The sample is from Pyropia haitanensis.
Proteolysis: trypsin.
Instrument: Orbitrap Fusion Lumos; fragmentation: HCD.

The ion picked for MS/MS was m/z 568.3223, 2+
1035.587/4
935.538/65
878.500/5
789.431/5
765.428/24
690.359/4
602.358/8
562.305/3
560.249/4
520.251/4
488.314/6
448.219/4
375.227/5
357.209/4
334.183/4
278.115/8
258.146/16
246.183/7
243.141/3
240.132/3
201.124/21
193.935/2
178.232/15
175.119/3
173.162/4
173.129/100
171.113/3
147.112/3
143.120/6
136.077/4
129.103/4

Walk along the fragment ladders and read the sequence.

From precursor m/z 568.3223 and charge 2+, the neutral mass comes to 1134.630 Da.

Starting from water plus a proton (19.018), the y series reads from the C-terminus:
y1 147.112: +128.094 = K
y2 246.183: +99.071 = V
y3 375.227: +129.044 = E
y4 488.314: +113.087 = L/I
y5 602.358: +114.044 = N
y6 765.428: +163.070 = Y
y7 878.500: +113.072 = L/I
y8 935.538: +57.038 = G
Step from the last y ion to MH+: 200.10 = a mass that would fit A + E, or L/I + S, or T + V

b ladder as read from the N-terminus, with a proton (1.007) as the base:
b2 201.124: +200.117 = a mass that would fit L/I + S, or T + V
b3 258.146: +57.022 = G

That gives [200.117 Da]GLYNLEVK; these steps do not settle the rest. Mass does not tell L from I, so L stands for either.

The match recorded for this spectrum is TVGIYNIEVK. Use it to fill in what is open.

TV weighs 200.116, for the gap of 200.117.
Whole peptide: calculated 1134.628 Da, measured 1134.630.

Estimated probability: 0.99
Ion assignments: y1-18 = 129.103 | Y immonium = 136.077 | internal-GI-28 = 143.120 | y1 = 147.112 | internal-GI = 171.113 | a2 = 173.129 | b2 = 201.124 | b3-18 = 240.132 | y2 = 246.183 | b3 = 258.146 | internal-YN = 278.115 | y3-18 = 357.209 | y3 = 375.227 | internal-GIYN = 448.219 | y4 = 488.314 | y5 = 602.358 | y6 = 765.428 | y7 = 878.500 | y8 = 935.538